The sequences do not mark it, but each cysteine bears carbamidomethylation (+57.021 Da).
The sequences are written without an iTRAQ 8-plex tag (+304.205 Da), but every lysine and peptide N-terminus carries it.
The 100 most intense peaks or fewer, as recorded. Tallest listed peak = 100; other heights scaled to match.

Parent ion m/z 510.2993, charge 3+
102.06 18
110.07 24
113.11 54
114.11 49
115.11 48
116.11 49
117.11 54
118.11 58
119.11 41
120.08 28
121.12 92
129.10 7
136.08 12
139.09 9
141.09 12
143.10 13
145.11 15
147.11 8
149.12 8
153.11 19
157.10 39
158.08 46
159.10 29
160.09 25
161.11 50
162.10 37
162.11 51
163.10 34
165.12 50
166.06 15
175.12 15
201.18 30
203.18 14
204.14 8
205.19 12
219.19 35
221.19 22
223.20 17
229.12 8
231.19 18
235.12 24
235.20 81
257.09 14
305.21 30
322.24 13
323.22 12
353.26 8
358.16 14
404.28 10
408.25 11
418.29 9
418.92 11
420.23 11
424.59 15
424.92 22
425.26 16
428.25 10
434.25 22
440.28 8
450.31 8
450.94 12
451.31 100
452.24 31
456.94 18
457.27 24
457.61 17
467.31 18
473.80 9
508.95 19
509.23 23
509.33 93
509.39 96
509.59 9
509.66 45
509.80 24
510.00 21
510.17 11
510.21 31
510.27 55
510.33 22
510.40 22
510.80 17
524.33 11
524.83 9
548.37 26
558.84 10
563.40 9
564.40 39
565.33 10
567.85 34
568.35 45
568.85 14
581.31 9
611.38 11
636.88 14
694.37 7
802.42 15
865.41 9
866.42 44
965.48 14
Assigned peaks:
451.31: y1 +K
564.40: y2 +I
452.24: b1 +M[Oxidation]
565.33: b2 +L
694.37: b3 +E
866.42: b5 +GD
965.48: b6 +V
802.42: b5-CH4SO
102.06: immonium E
305.21: whole tag
113.11: tag reporter
114.11: tag reporter
115.11: tag reporter
116.11: tag reporter
117.11: tag reporter
118.11: tag reporter
119.11: tag reporter
121.12: tag reporter
Candidate sequences:
1. M[Oxidation]LEGDVIK 90%
PTMs: oxidation on M1
Error: -2.0 ppm
Cleavages seen: 6 of 7
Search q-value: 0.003
Protein match: Uncharacterized protein (PHATRDRAFT_44259, B7FTH6)
Location: 225-232
Observed mass: 1527.876 Da

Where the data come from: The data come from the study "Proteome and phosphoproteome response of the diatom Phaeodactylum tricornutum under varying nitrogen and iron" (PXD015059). Organism(s): Phaeodactylum tricornutum. Sample details: material: cells. Protein cleavage by trypsin. Measured on LTQ Orbitrap Velos.